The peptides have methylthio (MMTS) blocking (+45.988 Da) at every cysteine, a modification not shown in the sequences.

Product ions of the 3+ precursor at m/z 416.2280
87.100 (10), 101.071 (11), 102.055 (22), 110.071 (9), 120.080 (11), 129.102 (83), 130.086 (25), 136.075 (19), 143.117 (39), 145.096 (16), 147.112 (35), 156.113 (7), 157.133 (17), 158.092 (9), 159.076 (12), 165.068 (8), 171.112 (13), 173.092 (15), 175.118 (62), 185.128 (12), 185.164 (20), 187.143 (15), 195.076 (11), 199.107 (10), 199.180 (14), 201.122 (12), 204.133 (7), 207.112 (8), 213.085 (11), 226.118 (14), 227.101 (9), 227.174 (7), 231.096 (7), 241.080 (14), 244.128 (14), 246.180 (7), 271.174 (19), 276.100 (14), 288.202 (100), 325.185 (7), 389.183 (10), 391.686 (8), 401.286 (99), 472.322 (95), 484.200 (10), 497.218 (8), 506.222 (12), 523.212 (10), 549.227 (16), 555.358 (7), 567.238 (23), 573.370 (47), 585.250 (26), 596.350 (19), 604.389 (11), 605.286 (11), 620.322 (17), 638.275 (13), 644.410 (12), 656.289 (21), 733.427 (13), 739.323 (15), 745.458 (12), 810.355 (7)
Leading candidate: EEDKTATAILR (prob. 0.99)
Cleavages seen: 7 of 10
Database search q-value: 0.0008
Protein: Cell division control protein 48 (CDC48, P25694)
Protein positions: 18-28
Taxon: Saccharomyces cerevisiae
Stretches of unproven order: E1-K4
What each peak is: 102.06 a1+, 145.10 int TA-CO, 157.13 int AI-CO, 158.09 y1-NH3+, 173.09 int TA, 175.12 y1+, 185.13 int AI, 199.18 int IL-CO, 227.17 int IL, 231.10 a2+, 241.08 b2-H2O+, 244.13 int DK, 271.17 y2-NH3+, 288.20 y2+, 401.29 y3+, 472.32 y4+, 484.20 b4-H2O+, 555.36 y5-H2O+, 573.37 y5+, 585.25 b5-H2O+, 644.41 y6+, 656.29 b6-H2O+, 745.46 y7+

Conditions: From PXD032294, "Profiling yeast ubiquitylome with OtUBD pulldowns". The analysed material came from Saccharomyces cerevisiae. Recorded for this sample: material: whole cell lysate, affinity pulldown eluate; medium: YPD; time: mid-exponential phase. Digest: trypsin. The mass spectrometer used for acquisition was Q Exactive.